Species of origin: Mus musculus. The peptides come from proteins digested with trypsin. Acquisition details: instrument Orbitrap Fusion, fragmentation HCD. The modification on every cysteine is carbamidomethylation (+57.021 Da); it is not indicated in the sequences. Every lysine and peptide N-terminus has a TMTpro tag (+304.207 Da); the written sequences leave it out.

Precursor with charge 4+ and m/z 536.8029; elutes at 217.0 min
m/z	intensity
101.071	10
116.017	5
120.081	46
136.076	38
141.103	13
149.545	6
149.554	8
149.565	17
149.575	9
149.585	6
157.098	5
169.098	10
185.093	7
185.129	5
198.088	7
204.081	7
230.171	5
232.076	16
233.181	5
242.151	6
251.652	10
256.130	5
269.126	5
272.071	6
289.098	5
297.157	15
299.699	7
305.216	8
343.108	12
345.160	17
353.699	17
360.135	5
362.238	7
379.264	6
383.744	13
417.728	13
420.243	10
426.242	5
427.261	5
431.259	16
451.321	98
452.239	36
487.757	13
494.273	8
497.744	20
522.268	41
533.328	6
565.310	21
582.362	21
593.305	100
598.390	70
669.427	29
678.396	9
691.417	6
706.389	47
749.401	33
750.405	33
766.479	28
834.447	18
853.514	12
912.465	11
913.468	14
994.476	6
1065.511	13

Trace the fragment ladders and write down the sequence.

The neutral mass calculated from the precursor m/z 536.8029 and charge 4+ is 2143.182 Da.

Stepping through the y ions from the C-terminus, beginning from water plus a proton (19.018):
y1 451.321: +432.303 = K(+304.21)
y2 598.390: +147.069 = F
y3 669.427: +71.037 = A
y4 766.479: +97.052 = P
y5 853.514: +87.035 = S
Delta (MH+ - last y): 1290.68 = an unresolved gap

Start at 1.007 (a proton) and follow the b series from the N-terminus:
b1 362.238: +361.231 = G with the terminal +304.21
b2 522.268: +160.030 = C(+57.02)
b3 593.305: +71.037 = A
b4 706.389: +113.084 = L/I
b5 834.447: +128.058 = Q
b6 994.476: +160.029 = C(+57.02)
b7 1065.511: +71.035 = A

Given the precursor mass, the b ion at 1065.511 and the y ion at 853.514 break bonds that are 226.17 apart: maybe L/I + L/I

These singly charged ions give only part of the sequence: GCALQCA{226.17}SPAFK. Leu and Ile weigh the same, so both are written L.

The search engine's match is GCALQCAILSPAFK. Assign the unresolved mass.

The gap of 226.17 is IL, calculated 226.168.
Calculated mass 2143.178 Da; observed 2143.182 Da.

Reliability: 99%
Ion assignments:
- 451.321: y1
- 598.390: y2
- 299.699: y2^2
- 669.427: y3
- 766.479: y4
- 383.744: y4^2
- 853.514: y5
- 427.261: y5^2
- 362.238: b1
- 522.268: b2
- 593.305: b3
- 706.389: b4
- 834.447: b5
- 994.476: b6
- 1065.511: b7
- 494.273: a2
- 565.310: a3
- 678.396: a4
- 141.103: PA-CO internal
- 157.098: SP-CO internal
- 169.098: PA internal
- 185.093: SP internal
- 185.129: AL internal
- 204.081: CA-CO internal
- 232.076: CA internal
- 242.151: LQ internal
- 256.130: SPA internal
- 289.098: QC internal
- 345.160: CAL internal
- 360.135: QCA internal
- 101.071: imm Q
- 120.081: imm F
- 305.216: cleaved tag